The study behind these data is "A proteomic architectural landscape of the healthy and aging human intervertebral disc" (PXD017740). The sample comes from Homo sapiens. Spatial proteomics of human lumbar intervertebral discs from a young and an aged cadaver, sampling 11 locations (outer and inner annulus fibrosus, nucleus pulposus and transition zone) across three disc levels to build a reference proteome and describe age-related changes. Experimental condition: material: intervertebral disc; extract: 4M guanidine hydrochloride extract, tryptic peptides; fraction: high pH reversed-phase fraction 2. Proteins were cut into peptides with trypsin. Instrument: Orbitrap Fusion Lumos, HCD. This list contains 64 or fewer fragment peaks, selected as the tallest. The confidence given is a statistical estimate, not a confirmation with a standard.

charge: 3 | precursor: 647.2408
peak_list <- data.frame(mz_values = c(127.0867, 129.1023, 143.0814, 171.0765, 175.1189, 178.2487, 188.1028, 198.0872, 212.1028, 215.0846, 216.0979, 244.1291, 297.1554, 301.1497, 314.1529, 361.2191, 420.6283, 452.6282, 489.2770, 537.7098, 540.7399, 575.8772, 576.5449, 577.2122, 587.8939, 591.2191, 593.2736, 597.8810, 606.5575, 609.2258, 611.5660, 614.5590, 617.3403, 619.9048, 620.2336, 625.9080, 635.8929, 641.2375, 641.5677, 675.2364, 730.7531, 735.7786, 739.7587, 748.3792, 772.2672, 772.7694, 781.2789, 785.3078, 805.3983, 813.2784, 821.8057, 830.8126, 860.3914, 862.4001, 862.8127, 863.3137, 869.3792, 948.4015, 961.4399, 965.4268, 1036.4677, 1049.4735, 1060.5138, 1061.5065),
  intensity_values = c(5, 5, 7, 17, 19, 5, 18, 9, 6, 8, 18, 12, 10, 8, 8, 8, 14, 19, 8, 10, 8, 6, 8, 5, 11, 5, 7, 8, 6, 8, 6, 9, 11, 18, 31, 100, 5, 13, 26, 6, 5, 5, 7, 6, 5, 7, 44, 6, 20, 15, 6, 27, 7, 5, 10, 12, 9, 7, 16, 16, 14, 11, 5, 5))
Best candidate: NTVM[Oxidation]EC[Carbamidomethyl]DAC[Carbamidomethyl]GMQQSVR with a calcium ion in place of two protons (+37.947 Da); the site is not settled, probability 90%
From protein: Cartilage oligomeric matrix protein (COMP, P49747) | Location: 64-79 | Precursor neutral mass: 1938.701 Da
Peak assignments: 175.1189 -> y_1; 188.1028 -> a_2; 198.0872 -> b_2-H2O; 216.0979 -> b_2; 297.1554 -> b_3-H2O; 361.2191 -> y_3; 489.2770 -> y_4; 609.2258 -> y_15³⁺; 617.3403 -> y_5; 625.9080 -> parent-CH4SO³⁺; 641.2375 -> parent-H2O³⁺; 641.5677 -> parent-NH3³⁺; 675.2364 -> y_11²⁺; 730.7531 -> y_12-H2O²⁺; 739.7587 -> y_12²⁺; 748.3792 -> y_6; 781.2789 -> y_13-CH4SO²⁺; 805.3983 -> y_7; 813.2784 -> y_13²⁺; 830.8126 -> y_14-CH4SO²⁺; 862.8127 -> y_14²⁺; 863.3137 -> y_14²⁺ iso1; 948.4015 -> y_8-NH3; 965.4268 -> y_8; 1036.4677 -> y_9